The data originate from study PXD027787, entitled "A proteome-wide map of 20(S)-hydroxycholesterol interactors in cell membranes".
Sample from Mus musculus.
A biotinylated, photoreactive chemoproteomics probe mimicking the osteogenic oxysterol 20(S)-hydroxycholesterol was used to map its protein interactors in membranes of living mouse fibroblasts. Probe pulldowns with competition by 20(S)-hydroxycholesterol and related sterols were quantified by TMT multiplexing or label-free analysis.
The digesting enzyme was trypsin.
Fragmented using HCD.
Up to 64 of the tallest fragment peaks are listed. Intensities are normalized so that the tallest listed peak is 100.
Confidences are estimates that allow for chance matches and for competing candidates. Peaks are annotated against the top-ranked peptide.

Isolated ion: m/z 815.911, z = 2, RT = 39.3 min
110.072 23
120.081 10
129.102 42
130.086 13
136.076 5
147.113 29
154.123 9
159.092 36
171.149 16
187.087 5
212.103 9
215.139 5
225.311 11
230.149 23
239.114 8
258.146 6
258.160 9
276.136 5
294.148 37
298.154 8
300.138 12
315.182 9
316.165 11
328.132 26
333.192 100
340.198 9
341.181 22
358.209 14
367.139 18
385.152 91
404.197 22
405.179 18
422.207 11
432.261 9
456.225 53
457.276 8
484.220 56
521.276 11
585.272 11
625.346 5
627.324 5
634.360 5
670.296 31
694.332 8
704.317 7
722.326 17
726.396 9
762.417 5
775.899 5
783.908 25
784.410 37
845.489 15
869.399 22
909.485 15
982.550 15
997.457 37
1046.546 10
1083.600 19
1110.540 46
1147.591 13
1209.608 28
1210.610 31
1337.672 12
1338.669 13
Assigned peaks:
- y1, 147.113
- y2, 294.148
- y3, 422.207
- y4, 521.276
- y5, 634.360
- y6, 762.417
- y7, 909.485
- y8, 1046.546
- y9, 1147.591
- b3, 328.132
- b4, 385.152
- b5, 484.220
- b6, 585.272
- b7, 722.326
- b8, 869.399
- b9, 997.457
- b10, 1110.540
- b11, 1209.608
- b12, 1337.672
- y1-H2O, 129.102
- y1-NH3, 130.086
- y2-CH4SO, 230.149
- y2-H2O, 276.136
- y3-CH4SO, 358.209
- y3-H2O, 404.197
- y3-NH3, 405.179
- y4-CH4SO, 457.276
- y7-CH4SO, 845.489
- y8-CH4SO, 982.550
- y9-CH4SO, 1083.600
- b4-H2O, 367.139
- b7-H2O, 704.317
- a3, 300.138
- a5, 456.225
- a7, 694.332
- precursor-CH4SO²⁺, 783.908
- TH internal, 239.114
- GVT internal, 258.146
- immonium H, 110.072
- immonium F, 120.081
- precursor-CH4SO²⁺ M+1, 784.410
- b11 M+1, 1210.610
- b12 M+1, 1338.669
Interpretation: C[Pyro-carbamidomethyl]AIGVTHFQLVQM[Oxidation]K (confidence 70%); alternatively another sequence or form (confidence 30%)